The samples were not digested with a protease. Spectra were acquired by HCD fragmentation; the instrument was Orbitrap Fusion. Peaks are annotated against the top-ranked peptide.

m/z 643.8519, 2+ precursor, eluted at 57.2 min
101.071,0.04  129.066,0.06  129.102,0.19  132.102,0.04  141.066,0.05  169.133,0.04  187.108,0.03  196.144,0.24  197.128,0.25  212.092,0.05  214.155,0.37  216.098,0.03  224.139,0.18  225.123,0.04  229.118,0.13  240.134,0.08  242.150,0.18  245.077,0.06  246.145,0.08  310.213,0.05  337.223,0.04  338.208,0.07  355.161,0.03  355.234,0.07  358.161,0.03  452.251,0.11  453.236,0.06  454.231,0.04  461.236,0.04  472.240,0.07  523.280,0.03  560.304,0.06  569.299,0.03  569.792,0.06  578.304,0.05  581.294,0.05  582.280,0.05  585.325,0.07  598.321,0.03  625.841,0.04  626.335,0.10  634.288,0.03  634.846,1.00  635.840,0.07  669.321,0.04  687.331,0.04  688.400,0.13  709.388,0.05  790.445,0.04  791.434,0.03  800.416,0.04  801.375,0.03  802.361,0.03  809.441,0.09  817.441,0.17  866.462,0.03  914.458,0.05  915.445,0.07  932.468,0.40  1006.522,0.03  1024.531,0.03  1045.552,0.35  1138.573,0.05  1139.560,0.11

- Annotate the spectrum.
  y1 +L 132.10, y2 +N 246.15, y5 +GGT 461.24, y6 +V 560.30, y7 +K 688.40, y8 +E 817.44, y9 +D 932.47, y10 +I 1045.55, y10^2 523.28, b2 +QL 242.15, b3 +I 355.23, b11^2 578.30, y2-NH3 229.12, y8-NH3 800.42, y9-H2O 914.46, y9-NH3 915.45, b2-H2O 224.14, b2-NH3 225.12, b3-H2O 337.22, b3-NH3 338.21, b4-H2O 452.25, b4-NH3 453.24, b5-H2O 581.29, b5-NH3 582.28, b6-H2O 709.39, b7-NH3 809.44, b8-NH3 866.46, b10-NH3 1024.53, b11-NH3 1138.57, b11-H2O^2 569.30, b11-NH3^2 569.79, a1 101.07, a2 214.16, p-H2O^2 634.85, internal TN 216.10, internal DE 245.08, internal IDE 358.16, internal DEKV 472.24

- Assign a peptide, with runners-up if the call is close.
  QLIDEKVGGTNL [almost certain, 99%]

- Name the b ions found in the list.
  b2, b3 and b11.

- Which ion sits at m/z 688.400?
  Peak at m/z 688.400, assigned y7: the last 7 residues (KVGGTNL), charge 1+.

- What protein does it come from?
  Far upstream element-binding protein 3 (FUBP3, Q96I24), residues 419 to 430.